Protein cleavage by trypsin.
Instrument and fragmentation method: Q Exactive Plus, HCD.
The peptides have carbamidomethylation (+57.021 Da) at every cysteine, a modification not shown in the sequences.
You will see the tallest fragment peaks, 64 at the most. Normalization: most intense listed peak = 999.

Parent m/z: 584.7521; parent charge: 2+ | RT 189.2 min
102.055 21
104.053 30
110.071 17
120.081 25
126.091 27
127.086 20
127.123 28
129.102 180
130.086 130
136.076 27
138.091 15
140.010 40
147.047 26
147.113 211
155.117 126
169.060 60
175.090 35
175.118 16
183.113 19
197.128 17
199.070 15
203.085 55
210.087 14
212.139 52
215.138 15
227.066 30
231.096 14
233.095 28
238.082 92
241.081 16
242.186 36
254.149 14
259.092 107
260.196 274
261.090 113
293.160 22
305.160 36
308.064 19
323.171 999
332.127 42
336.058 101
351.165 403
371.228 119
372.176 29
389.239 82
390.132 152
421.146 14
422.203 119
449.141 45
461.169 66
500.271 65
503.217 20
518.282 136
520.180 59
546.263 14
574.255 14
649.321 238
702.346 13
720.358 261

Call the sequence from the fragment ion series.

The precursor has m/z 584.7521 and charge 2+, which gives a neutral mass of 1167.490 Da.

y ladder, read from the C-terminal end, beginning with water plus a proton (19.018):
y1 147.113: +128.095 = K
y2 260.196: +113.083 = L/I
y3 389.239: +129.043 = E
y4 518.282: +129.043 = E
y5 649.321: +131.039 = M
y6 720.358: +71.037 = A
From the last y ion up to MH+: 448.14 = residues left unassigned

b fragments, read from the N-terminus, starting with one proton (1.007):
b? 169.060: +168.053 = residues left unassigned
b? 336.058: +166.998 = S(+79.97)
b? 449.141: +113.083 = L/I
b? 520.180: +71.039 = A

Partial sequence: (168.053 Da)S(ph)LAMEELK. I and L are not distinguished.

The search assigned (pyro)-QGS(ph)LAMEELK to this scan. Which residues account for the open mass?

168.053 = (pyro)-QG (calculated 168.053)
Whole peptide: calculated 1167.488 Da, measured 1167.490.

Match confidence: 99%
Annotation: 147.113 y1, 260.196 y2, 389.239 y3, 518.282 y4, 649.321 y5, 720.358 y6, 169.060 b2, 336.058 b3, 449.141 b4, 520.180 b5, 129.102 y1-H2O, 130.086 y1-NH3, 242.186 y2-H2O, 371.228 y3-H2O, 500.271 y4-H2O, 702.346 y6-H2O, 238.082 b3-H3PO4, 351.165 b4-H3PO4, 422.203 b5-H3PO4, 308.064 a3, 421.146 a4, 175.090 internal-AM-CO, 203.085 internal-AM, 231.096 internal-EE-CO, 233.095 internal-ME-CO, 241.081 internal-EE-H2O, 259.092 internal-EE, 261.090 internal-ME, 332.127 internal-AME, 372.176 internal-EEL, 390.132 internal-MEE, 461.169 internal-AMEE, 503.217 internal-MEEL, 102.055 immonium E, 104.053 immonium M